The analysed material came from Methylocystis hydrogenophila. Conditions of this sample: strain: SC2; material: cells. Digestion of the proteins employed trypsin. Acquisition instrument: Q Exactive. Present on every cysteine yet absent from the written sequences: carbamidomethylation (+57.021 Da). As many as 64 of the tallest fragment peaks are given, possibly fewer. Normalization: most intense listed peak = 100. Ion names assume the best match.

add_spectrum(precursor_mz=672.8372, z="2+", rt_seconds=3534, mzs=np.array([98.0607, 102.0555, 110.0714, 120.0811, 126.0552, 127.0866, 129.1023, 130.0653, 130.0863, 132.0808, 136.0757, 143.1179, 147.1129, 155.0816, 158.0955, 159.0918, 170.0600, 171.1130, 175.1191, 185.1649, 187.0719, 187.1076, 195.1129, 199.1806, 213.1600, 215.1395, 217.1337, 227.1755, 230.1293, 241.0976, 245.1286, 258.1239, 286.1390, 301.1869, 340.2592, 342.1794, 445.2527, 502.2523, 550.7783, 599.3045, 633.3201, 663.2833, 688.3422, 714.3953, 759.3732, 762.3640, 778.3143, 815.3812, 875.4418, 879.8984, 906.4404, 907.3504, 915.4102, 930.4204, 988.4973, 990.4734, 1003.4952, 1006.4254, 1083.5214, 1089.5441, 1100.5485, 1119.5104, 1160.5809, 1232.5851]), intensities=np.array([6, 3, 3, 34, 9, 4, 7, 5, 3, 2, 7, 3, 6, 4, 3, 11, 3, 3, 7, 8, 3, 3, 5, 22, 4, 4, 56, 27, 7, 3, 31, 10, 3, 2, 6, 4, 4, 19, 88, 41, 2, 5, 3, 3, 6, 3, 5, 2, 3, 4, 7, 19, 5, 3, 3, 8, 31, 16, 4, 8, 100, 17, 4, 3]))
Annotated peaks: 1100.5485 y10, 550.7783 y10²⁺, 217.1337 a2, 599.3045 y11²⁺, 120.0811 Imm-F, 1003.4952 y9, 245.1286 b2, 502.2523 y9²⁺, 175.1191 y1, 906.4404 y8, 759.3732 y7, 195.1129 PP internal, 1083.5214 y10-NH3, 342.1794 b3, 445.2527 y4, 688.3422 y6, 102.0555 Imm-E
Rank 1: FPPPFANEQAAR
Posterior probability: 0.99
Modified residues: none | Elemental formula: C62H89N17O17 | Monoisotopic mass: 1343.6622 Da | Error: -1.8 ppm | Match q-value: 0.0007